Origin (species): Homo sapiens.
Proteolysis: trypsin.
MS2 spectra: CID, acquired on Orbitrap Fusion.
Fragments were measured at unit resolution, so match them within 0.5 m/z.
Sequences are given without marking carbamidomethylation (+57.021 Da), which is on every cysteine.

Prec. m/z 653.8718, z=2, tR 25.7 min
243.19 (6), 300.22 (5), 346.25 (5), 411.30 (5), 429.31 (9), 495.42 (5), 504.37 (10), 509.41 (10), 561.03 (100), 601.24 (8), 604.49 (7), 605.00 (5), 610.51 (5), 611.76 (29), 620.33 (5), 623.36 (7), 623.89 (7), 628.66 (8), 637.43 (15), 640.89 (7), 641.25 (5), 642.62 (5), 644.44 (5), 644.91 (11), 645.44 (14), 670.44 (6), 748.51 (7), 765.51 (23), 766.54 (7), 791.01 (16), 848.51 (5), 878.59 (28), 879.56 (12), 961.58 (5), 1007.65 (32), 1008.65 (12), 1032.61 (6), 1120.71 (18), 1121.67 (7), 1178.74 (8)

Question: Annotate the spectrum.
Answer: 346.25 [y(3) +AKK], 509.41 [y(4) +Y], 637.43 [y(5) +Q], 765.51 [y(6) +Q], 878.59 [y(7) +L], 1007.65 [y(8) +E], 504.37 [y(8)^2], 1120.71 [y(9) +I], 561.03 [y(9)^2], 610.51 [y(10)^2 +V], 300.22 [b(3) +SVI], 429.31 [b(4) +E], 670.44 [b(6) +LQ], 961.58 [b(8) +QY], 1032.61 [b(9) +A], 620.33 [y(5)-NH3], 748.51 [y(6)-NH3], 495.42 [y(8)-H2O^2], 411.30 [b(4)-H2O], 644.91 [precursor-H2O^2], 766.54 [y(6) M+1], 879.56 [y(7) M+1], 1008.65 [y(8) M+1], 1121.67 [y(9) M+1]

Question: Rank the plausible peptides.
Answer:
  SVIELQQYAKK - 99%

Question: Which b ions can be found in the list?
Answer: b3, b4, b6, b8 and b9.